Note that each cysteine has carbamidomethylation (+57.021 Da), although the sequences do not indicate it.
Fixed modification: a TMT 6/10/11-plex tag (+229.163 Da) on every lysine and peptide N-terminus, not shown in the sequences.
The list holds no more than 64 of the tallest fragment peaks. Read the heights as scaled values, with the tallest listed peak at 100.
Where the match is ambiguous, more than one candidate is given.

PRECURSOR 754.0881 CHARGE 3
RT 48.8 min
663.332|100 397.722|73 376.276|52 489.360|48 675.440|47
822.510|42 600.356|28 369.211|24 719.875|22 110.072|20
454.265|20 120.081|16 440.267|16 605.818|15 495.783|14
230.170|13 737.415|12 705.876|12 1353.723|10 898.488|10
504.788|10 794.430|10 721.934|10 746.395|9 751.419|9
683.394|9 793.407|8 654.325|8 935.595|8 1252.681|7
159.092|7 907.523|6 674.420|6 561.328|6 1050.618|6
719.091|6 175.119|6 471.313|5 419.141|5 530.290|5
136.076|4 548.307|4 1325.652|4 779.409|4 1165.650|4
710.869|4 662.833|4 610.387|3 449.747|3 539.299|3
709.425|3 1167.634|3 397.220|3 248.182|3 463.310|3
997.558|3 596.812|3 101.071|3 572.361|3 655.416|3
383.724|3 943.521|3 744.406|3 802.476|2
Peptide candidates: {"GALEHGITSDDIFWLK": 0.99}
PTMs: only the fixed ones; Formula: C99[13C]8H164N22[15N]2O29; Monoisotopic mass: 2259.2305 Da; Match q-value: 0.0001; Protein match: Thioredoxin reductase 2, mitochondrial (Txnrd2, Q9Z0J5); Location: 202-217; Neutral mass: 2259.242 Da
Assignments:
663.332|100(b(11)²⁺) 397.722|73(b(6)²⁺) 376.276|52(y(1)) 489.360|48(y(2)) 675.440|47(y(3))
822.510|42(y(4)) 600.356|28(b(4)) 369.211|24(b(5)²⁺) 719.875|22(b(12)²⁺) 110.072|20(immonium H)
454.265|20(b(7)²⁺) 120.081|16(immonium F) 440.267|16(unknown) 605.818|15(b(10)²⁺) 495.783|14(b(8)-H2O²⁺)
230.170|13(tag ion) 737.415|12(b(5)) 705.876|12(unknown) 1353.723|10(y(9)) 898.488|10(unknown)
504.788|10(b(8)²⁺) 794.430|10(b(6)) 721.934|10(unknown) 746.395|9(unknown) 751.419|9(unknown)
683.394|9(unknown) 793.407|8(b(13)²⁺) 654.325|8(b(11)-H2O²⁺) 935.595|8(y(5)) 1252.681|7(y(8))
159.092|7(immonium W) 907.523|6(b(7)) 674.420|6(unknown) 561.328|6(unknown) 1050.618|6(y(6))
719.091|6(unknown) 175.119|6(unknown) 471.313|5(b(3)) 419.141|5(int TSDD) 530.290|5(unknown)
136.076|4(unknown) 548.307|4(b(9)²⁺) 1325.652|4(b(11)) 779.409|4(unknown) 1165.650|4(y(7))
710.869|4(b(12)-H2O²⁺) 662.833|4(unknown) 610.387|3(unknown) 449.747|3(unknown) 539.299|3(b(9)-H2O²⁺)
709.425|3(a(5)) 1167.634|3(unknown) 397.220|3(unknown) 248.182|3(unknown) 463.310|3(unknown)
997.558|3(unknown) 596.812|3(b(10)-H2O²⁺) 101.071|3(unknown) 572.361|3(a(4)) 655.416|3(unknown)
383.724|3(unknown) 943.521|3(unknown) 744.406|3(unknown) 802.476|2(unknown)

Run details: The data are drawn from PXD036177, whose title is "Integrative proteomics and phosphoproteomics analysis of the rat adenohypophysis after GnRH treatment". The sample analysed here came from Rattus norvegicus. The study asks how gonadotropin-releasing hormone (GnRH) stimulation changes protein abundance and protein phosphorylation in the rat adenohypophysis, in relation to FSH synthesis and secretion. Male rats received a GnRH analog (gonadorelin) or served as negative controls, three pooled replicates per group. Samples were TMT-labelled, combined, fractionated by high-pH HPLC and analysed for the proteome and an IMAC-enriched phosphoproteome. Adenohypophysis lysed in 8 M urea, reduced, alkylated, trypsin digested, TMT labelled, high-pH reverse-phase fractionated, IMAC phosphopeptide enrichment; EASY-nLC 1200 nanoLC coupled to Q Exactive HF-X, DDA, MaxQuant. Sample conditions: material: adenohypophysis; multiplexed conditions: negative control and GnRH (gonadorelin) treated. Proteins were proteolysed with trypsin. MS2 fragmentation method: HCD.